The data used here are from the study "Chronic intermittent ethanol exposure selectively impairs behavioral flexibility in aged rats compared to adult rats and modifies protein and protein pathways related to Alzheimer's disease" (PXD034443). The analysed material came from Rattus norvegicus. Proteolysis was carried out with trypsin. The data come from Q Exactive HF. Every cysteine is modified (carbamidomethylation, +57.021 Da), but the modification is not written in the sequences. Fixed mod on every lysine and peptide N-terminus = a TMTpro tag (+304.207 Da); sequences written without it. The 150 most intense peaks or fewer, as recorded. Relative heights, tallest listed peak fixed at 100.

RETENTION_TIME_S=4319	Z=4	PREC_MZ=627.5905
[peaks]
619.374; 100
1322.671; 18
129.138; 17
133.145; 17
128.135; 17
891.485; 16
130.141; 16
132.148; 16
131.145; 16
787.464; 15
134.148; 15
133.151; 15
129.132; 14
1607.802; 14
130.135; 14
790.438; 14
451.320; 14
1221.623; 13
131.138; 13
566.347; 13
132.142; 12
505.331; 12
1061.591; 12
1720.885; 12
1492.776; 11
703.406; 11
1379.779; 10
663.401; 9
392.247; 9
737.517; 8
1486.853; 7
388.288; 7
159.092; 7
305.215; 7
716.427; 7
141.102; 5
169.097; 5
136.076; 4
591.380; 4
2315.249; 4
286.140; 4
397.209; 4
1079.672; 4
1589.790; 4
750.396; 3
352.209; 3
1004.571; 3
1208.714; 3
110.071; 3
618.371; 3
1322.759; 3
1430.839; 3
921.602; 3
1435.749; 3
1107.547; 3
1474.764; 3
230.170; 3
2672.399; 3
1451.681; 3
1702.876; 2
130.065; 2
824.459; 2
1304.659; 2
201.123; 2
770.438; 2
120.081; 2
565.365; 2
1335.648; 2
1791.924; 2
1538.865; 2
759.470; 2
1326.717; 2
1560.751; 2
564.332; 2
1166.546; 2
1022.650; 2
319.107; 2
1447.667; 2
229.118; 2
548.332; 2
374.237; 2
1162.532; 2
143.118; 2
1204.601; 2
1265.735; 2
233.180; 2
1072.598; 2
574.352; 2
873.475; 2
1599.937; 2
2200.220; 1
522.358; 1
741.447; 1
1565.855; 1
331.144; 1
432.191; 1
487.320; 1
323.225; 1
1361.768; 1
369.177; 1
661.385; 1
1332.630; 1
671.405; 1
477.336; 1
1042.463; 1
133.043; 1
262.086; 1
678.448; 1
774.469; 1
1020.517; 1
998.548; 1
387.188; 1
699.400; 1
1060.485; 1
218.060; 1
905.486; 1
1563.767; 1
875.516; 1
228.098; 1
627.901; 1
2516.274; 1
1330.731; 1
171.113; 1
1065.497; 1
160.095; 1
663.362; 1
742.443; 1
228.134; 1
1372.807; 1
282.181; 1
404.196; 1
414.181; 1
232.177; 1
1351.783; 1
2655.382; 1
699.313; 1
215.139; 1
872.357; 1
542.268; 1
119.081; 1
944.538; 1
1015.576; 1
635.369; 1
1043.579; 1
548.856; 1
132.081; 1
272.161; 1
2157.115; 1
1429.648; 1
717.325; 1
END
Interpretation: SLNPALDGLTCGLTSHDK
Confidence in the match: 0.99
Elemental formula: C95[13C]14H181N25[15N]4O35S
Theoretical neutral mass: 2506.3347 Da
Error: -0.7 ppm
Protein: WD repeat domain 47 (Wdr47, G3V9M3)
Protein's organism: Rattus norvegicus
Precursor neutral mass: 2506.333 Da
Residues the ladder does not order: none
Assignments:
* 619.37 = b3+
* 1322.67 = y9+
* 129.14 = reporter
* 133.15 = reporter
* 128.14 = reporter
* 891.49 = y5+
* 130.14 = reporter
* 132.15 = reporter
* 131.15 = reporter
* 787.46 = b5+
* 134.15 = reporter
* 133.15 = reporter
* 129.13 = reporter
* 1607.80 = y12+
* 130.14 = reporter
* 790.44 = y4+
* 451.32 = y1+
* 1221.62 = y8+
* 131.14 = reporter
* 566.35 = y2+
* 132.14 = reporter
* 505.33 = b2+
* 1061.59 = y7+
* 1720.89 = y13+
* 1492.78 = y11+
* 703.41 = y3+
* 392.25 = b1+
* 305.22 = cleaved tag
* 716.43 = b4+
* 141.10 = internal PA-CO
* 169.10 = internal PA
* 591.38 = a3+
* 286.14 = internal LDG
* 397.21 = internal PALD
* 1589.79 = y12-H2O+
* 352.21 = y3++
* 1004.57 = y6+
* 110.07 = imm(H)
* 1435.75 = y10+
* 1474.76 = y11-H2O+
* 1702.88 = y13-H2O+
* 1304.66 = y9-H2O+
* 201.12 = internal LD-CO
* 770.44 = b5-NH3+
* 1791.92 = y14+
* 759.47 = a5+
* 319.11 = internal TCG
* 229.12 = internal LD
* 548.33 = y2-H2O+
* 143.12 = internal GL-CO
* 1204.60 = y8-NH3+
* 1072.60 = b8+
* 873.48 = y5-H2O+
* 331.14 = internal CGL
* 432.19 = internal GLTC
* 487.32 = b2-H2O+
* 477.34 = a2+
* 133.04 = imm(C(cam))
* 262.09 = internal TC
* 998.55 = b7-NH3+
* 387.19 = internal DGLT
* 699.40 = b4-NH3+
* 218.06 = internal CG
* 171.11 = internal GL
* 228.13 = internal LN
* 282.18 = internal PAL
* 215.14 = internal LT
* 1015.58 = b7+
* 1043.58 = y7-H2O+
* 272.16 = internal GLT